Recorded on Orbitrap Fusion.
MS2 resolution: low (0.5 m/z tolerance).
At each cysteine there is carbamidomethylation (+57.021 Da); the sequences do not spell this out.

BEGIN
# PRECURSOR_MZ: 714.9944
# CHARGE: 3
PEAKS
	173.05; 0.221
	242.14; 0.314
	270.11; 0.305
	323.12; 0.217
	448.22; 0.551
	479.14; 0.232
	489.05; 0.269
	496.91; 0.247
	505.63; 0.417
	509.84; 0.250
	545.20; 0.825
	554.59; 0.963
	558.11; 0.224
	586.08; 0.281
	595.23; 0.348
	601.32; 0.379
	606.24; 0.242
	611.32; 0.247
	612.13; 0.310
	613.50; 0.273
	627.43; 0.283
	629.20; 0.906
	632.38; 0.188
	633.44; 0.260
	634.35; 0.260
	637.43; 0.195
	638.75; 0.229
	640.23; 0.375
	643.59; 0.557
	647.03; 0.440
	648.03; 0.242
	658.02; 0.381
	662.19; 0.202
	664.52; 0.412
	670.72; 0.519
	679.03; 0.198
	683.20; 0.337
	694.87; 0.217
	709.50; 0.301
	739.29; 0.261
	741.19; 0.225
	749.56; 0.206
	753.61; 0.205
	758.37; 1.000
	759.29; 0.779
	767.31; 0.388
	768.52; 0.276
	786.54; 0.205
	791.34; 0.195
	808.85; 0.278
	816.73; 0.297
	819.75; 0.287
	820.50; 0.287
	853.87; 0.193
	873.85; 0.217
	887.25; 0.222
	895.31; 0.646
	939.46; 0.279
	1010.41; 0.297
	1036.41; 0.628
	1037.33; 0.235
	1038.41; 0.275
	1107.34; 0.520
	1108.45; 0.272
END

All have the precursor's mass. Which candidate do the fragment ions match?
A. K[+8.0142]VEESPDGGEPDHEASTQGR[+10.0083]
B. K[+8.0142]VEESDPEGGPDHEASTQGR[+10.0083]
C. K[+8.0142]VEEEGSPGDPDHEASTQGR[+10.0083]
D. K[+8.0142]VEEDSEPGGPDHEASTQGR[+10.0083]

Candidate C.

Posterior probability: 99%
Peak annotations:
242.14: y2
448.22: y8 2+
505.63: y9 2+ or b14 3+
509.84: b10-H2O 2+
554.59: y10 2+
606.24: b5-NH3
612.13: y11 2+
629.20: y6
640.23: y12 2+
662.19: b6-H2O
739.29: a7
758.37: y7
767.31: b7
887.25: b17 2+
895.31: y8
1010.41: y9
1036.41: b10
1037.33: b10 iso1
1107.34: y10
1108.45: y10 iso1